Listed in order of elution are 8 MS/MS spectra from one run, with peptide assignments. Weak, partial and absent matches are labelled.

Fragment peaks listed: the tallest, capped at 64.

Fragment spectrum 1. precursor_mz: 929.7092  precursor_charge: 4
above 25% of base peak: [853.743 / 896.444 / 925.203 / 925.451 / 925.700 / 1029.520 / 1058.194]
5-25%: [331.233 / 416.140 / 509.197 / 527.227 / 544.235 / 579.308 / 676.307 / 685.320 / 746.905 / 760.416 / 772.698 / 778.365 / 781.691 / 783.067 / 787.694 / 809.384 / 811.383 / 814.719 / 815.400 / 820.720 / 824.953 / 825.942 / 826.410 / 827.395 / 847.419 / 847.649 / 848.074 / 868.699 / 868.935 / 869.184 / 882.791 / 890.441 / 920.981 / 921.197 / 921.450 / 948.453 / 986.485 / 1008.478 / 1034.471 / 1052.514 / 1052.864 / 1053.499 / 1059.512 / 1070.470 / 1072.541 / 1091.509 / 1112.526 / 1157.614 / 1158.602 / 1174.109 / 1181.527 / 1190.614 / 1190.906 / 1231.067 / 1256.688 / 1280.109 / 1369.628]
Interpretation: EDGNKPGKEDGNKPGKEDGN[Deamidated]GVHVVKPGDTVNDIAK (good)
Modifications: deamidation on N20
Molecular formula: C155H251N47O59
Theoretical neutral mass: 3714.8085 Da
Precursor mass error: -0.2 ppm
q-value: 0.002
Peaks accounted for: 331.233 = y3, 416.140 = b4, 527.227 = b10-NH3++, 544.235 = b5, 579.308 = y11++, 676.307 = b13-H2O++, 685.320 = b13++, 746.905 = y14++, 760.416 = y7, 783.067 = y23+++, 787.694 = b23+++, 809.384 = b8-NH3, 820.720 = b24+++, 824.953 = y16++, 826.410 = b8, 853.743 = b25+++, 882.791 = y26+++, 896.444 = b26+++, 925.203 = p-H2O++++, 925.451 = p-NH3++++, 925.700 = p-NH3++++ isotope, 948.453 = b18++, 1029.520 = y10, 1034.471 = b20++, 1052.864 = b31+++, 1058.194 = y31+++, 1070.470 = b10, 1112.526 = b22++, 1157.614 = y11, 1174.109 = y23++, 1256.688 = y12, 1280.109 = b25++, 1369.628 = b13

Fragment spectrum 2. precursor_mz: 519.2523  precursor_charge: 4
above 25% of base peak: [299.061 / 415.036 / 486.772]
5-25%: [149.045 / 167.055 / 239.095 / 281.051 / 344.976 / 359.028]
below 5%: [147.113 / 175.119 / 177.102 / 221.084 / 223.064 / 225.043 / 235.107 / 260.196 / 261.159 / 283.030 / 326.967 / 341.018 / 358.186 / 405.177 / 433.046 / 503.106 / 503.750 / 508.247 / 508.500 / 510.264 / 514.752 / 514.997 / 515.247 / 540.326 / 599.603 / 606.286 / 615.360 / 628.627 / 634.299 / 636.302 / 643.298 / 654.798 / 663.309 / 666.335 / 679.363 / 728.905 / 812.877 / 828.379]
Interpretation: KTGYGEINGNAGEREISLK and a calcium ion in place of two protons (+37.947 Da), position not fixed by the fragments (tentative)
Peaks accounted for: 147.113 = y1, 260.196 = y2, 514.752 = p-H2O++++, 514.997 = p-NH3++++, 515.247 = p-NH3++++ isotope, 606.286 = y11++, 636.302 = b6, 643.298 = b18+++, 654.798 = y12-NH3++, 663.309 = y12++, 812.877 = y15++

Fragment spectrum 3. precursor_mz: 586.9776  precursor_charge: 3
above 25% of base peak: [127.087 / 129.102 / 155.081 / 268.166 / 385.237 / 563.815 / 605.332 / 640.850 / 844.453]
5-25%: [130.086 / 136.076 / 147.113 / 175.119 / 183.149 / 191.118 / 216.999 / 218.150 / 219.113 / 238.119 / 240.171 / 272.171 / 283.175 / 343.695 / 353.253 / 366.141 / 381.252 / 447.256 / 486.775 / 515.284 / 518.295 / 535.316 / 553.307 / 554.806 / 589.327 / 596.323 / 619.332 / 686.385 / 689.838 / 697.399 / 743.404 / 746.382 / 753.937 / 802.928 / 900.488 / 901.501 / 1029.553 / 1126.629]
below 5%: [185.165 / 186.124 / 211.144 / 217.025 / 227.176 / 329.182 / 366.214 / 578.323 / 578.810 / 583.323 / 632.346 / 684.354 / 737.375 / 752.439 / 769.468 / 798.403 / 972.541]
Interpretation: GPILAT[Phospho]PGKTGPAATQAK (firm)
Modifications: phosphorylation on T6
Molecular formula: C74H128N21O26P
Theoretical neutral mass: 1757.9077 Da
Precursor mass error: +1.9 ppm
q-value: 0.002
Peaks accounted for: 127.087 = a2, 129.102 = y1-H2O, 130.086 = y1-NH3, 147.113 = y1, 155.081 = b2, 183.149 = internal PI-CO, 186.124 = internal GK, 211.144 = internal PI, 218.150 = y2, 227.176 = internal IL, 240.171 = a3, 268.166 = b3, 283.175 = internal PGK, 329.182 = y3-NH3, 343.695 = y7++, 353.253 = a4, 366.141 = internal LAT[Phospho], 381.252 = b4, 447.256 = y4, 486.775 = y10++, 515.284 = y11++, 518.295 = y5, 535.316 = b6-H3PO4, 554.806 = y12-H2O++, 563.815 = y12++, 589.327 = y6, 605.332 = y13-H3PO4++, 640.850 = y14-H3PO4++, 686.385 = y7, 689.838 = y14++, 697.399 = y15-H3PO4++, 737.375 = y15-H2O++, 743.404 = y8, 746.382 = y15++, 753.937 = y16-H3PO4++, 798.403 = b17-NH3++, 802.928 = y16++, 844.453 = y9, 972.541 = y10, 1029.553 = y11, 1126.629 = y12

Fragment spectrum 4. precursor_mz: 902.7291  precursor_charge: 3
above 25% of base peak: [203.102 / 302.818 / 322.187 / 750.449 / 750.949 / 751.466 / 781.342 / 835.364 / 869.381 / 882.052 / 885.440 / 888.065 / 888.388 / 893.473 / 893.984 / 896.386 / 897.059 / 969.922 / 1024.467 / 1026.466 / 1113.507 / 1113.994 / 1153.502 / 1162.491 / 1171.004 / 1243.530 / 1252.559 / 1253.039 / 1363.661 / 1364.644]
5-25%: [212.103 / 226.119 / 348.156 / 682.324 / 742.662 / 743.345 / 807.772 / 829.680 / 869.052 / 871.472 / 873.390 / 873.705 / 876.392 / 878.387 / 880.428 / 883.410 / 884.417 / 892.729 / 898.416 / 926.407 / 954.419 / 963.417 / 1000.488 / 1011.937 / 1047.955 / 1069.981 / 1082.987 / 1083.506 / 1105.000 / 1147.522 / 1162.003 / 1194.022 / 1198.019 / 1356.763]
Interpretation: unknown

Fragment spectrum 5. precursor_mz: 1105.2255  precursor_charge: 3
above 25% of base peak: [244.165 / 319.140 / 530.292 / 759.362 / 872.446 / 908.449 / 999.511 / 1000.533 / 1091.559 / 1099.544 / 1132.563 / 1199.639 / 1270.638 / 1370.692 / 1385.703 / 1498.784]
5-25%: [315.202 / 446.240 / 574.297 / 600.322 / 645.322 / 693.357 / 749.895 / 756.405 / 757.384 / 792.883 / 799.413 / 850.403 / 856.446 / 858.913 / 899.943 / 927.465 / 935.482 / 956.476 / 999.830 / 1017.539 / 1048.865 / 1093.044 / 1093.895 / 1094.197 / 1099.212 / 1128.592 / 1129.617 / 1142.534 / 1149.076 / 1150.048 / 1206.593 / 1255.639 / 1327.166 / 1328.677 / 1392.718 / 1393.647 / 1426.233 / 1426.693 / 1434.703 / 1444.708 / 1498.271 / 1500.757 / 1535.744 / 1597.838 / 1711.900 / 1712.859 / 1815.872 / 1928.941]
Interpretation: unidentified

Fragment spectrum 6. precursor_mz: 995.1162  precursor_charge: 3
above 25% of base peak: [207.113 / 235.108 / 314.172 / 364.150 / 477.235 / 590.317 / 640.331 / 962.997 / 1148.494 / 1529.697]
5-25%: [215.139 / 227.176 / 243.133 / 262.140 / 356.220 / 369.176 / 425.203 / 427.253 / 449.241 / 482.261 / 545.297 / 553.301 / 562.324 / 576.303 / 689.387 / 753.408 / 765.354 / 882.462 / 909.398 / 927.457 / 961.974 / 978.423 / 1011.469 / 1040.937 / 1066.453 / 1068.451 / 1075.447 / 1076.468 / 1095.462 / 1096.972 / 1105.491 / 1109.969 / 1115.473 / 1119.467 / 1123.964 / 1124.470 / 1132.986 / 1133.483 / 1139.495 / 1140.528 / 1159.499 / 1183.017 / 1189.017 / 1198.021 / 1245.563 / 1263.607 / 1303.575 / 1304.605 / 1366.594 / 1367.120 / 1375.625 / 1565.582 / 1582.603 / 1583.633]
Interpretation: YAELLVSQGVVNQPEYEEEISKYDK with an iron(III) ion in place of three protons (+52.911 Da) (unlocalised) (good)
Peaks accounted for: 207.113 = a2, 215.139 = internal EL-CO, 227.176 = internal LL, 235.108 = b2, 243.133 = internal EL, 262.140 = y2, 314.172 = internal AEL, 356.220 = internal ELL, 364.150 = b3, 425.203 = y3, 427.253 = internal AELL, 449.241 = a4, 477.235 = b4, 553.301 = y4, 562.324 = a5, 590.317 = b5, 640.331 = y5, 689.387 = b6, 753.408 = y6, 882.462 = y7, 1095.462 = y18-H2O++, 1189.017 = y20-NH3++, 1565.582 = y12-NH3, 1582.603 = y12

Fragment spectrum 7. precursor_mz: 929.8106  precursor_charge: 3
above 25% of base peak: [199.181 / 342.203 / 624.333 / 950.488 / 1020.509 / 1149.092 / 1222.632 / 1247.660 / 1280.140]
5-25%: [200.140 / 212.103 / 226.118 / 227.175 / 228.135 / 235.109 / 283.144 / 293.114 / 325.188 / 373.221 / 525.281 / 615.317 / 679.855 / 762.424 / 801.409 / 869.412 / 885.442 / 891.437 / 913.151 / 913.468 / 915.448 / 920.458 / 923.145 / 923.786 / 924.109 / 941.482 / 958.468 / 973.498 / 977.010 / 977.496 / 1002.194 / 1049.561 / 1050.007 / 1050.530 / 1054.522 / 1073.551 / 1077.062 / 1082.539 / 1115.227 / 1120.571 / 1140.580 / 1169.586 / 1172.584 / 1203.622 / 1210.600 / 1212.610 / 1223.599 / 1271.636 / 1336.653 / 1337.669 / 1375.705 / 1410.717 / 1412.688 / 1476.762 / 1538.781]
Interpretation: unassigned

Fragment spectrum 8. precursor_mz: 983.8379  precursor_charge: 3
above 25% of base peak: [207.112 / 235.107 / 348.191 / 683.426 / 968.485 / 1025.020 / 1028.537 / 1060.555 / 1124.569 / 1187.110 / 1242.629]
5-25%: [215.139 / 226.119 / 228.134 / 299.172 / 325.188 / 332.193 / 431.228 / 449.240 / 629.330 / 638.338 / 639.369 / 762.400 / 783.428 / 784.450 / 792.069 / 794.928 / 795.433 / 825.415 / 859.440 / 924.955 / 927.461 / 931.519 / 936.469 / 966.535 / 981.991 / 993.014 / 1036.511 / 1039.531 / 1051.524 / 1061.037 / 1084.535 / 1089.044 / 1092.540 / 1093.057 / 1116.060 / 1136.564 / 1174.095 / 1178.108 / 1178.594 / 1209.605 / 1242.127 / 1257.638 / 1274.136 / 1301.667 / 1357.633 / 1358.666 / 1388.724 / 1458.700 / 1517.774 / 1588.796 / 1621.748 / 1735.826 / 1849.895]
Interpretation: SFLTQPVTLLDIYTHW[Oxidation]QQTSELGQK (tentative) / SFLTQPVTLLDIYTH[Oxidation]WQQTSELGQK (speculative)
Peaks accounted for under the best match: 207.112 = a2, 235.107 = b2, 299.172 = internal LGQ, 325.188 = internal QPV, 332.193 = y3, 348.191 = b3, 431.228 = b4-H2O, 449.240 = b4, 639.369 = internal PVTLLD, 762.400 = y7, 981.991 = y16++, 1089.044 = y18++, 1136.564 = b19-NH3++, 1178.108 = y20-H2O++, 1178.594 = y20-NH3++, 1187.110 = y20++, 1242.127 = y21-H2O++, 1242.629 = y21-NH3++, 1301.667 = y22++, 1357.633 = y11, 1458.700 = y12, 1621.748 = y13, 1849.895 = y15

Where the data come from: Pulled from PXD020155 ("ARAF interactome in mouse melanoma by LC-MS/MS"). This sample is of Mus musculus origin. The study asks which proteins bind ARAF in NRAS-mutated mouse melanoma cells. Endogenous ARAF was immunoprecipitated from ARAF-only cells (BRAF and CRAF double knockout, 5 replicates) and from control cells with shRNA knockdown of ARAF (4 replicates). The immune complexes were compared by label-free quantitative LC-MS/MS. Conditions of this sample: strain: NRAS-mutated mouse melanoma cells; material: cultured melanoma cells; medium: HAM F-12 with 10% fetal bovine serum; extract: anti-ARAF immunoprecipitation, on-bead tryptic digest. Protease: trypsin. The instrument in this experiment was Q Exactive HF-X; ions were fragmented by HCD.